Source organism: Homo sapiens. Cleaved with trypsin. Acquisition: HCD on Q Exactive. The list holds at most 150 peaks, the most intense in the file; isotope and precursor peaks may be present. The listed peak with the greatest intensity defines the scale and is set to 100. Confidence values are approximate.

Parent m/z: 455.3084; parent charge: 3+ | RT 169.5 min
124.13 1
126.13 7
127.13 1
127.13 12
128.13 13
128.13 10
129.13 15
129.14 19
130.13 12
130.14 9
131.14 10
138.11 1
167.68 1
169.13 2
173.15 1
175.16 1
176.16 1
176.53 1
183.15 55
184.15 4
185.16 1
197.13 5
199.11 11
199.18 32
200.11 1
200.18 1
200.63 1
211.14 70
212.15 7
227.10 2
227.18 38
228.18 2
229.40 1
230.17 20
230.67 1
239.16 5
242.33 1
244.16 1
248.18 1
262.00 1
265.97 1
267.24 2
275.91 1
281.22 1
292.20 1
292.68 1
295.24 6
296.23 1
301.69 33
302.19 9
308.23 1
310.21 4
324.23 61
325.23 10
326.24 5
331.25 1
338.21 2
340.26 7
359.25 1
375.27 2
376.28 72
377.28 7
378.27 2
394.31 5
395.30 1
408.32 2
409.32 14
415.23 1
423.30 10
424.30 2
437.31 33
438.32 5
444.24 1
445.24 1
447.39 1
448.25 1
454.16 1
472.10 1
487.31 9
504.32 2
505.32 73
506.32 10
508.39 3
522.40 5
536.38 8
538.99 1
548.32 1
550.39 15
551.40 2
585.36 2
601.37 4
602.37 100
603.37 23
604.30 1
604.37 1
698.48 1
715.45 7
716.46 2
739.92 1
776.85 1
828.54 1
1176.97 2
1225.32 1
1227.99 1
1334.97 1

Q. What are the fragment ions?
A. y1 (376.28), y2 (505.32), y3 (602.37), y3(2+) (301.69), y4 (715.45), y5 (828.54), b2 (227.18), b3 (326.24), b4 (423.30), b5 (536.38), y1-NH3 (359.25), y2-H2O (487.31), y2-H2O(2+) (244.16), y3-H2O(2+) (292.68), b3-H2O (308.23), a2 (199.18), a4 (395.30), a5 (508.39), internal-VP-CO (169.13), internal-PI-CO (183.15), internal-VP (197.13), internal-PE-CO (199.11), internal-PI (211.14), internal-PE (227.10), internal-LVP (310.21), internal-PIL (324.23), internal-ILL (340.26), internal-PILL (437.31), cleaved tag (230.17), reporter (126.13), reporter (127.13), reporter (127.13), reporter (128.13), reporter (128.13), reporter (129.13), reporter (129.14), reporter (130.13), reporter (130.14), reporter (131.14), internal-PI-CO isotope (184.15), internal-PE-CO isotope (200.11), a2 isotope (200.18), internal-PI isotope (212.15), b2 isotope (228.18), y3(2+) isotope (302.19), internal-PIL isotope (325.23), y1 isotope (377.28), b4 isotope (424.30), internal-PILL isotope (438.32), y2 isotope (506.32), y3 isotope (603.37), y4 isotope (716.46)

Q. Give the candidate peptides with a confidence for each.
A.
1. LLVPILLPEK[+229.1629] 99%

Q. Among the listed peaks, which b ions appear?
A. b2, b3, b4 and b5.